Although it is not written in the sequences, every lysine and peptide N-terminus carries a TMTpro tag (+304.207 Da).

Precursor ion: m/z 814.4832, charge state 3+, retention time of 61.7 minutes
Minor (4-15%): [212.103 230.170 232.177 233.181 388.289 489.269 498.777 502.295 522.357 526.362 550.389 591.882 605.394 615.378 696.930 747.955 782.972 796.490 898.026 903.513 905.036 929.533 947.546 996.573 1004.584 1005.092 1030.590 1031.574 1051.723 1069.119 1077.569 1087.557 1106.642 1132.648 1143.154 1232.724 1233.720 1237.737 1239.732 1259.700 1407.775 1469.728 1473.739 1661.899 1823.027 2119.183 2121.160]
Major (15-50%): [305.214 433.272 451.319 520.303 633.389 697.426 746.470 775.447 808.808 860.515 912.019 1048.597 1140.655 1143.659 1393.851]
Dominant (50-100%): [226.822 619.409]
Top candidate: QSLLNSTPNMKPAK
Match probability: 0.99
Modified residues: only the fixed ones | Elemental formula: C89[13C]21H188N22[15N]6O30S | Theoretical neutral mass: 2440.4294 Da | Precursor mass error: -0.6 ppm | Protein: Cell wall-binding protein associated metalloendopeptidase (Bd0398, Q6MQR2) | Location: 200-213 | Species: Bdellovibrio bacteriovorus
Marked peaks:
y1 +K	451.32
y2 +A	522.36
y3 +P	619.41
y4 +K	1051.72
y4^2	526.36
y5^2 +M	591.88
y7 +PN	1393.85
y7^2	697.43
y8^2 +T	747.96
y11^2 +LNS	905.04
y13^2 +SL	1005.09
b1 +Q	433.27
b2 +S	520.30
b3 +L	633.39
b4 +L	746.47
b5 +N	860.52
b6 +S	947.55
b7 +T	1048.60
b9 +PN	1259.70
b11 +MK	1823.03
b11^2	912.02
y13-NH3^2	996.57
b2-H2O	502.30
b3-H2O	615.38
b6-H2O	929.53
b7-H2O	1030.59
b7-NH3	1031.57
b11-NH3^2	903.51
a3	605.39
precursor-NH3^3	808.81
internal PN	212.10
internal PNMK	775.45
cleaved tag	305.21

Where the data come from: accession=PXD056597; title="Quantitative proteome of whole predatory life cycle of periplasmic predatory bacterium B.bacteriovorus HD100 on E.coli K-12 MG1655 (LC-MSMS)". The analysed material came from Bdellovibrio bacteriovorus HD100. Digested with trypsin. Run on Orbitrap Fusion Lumos.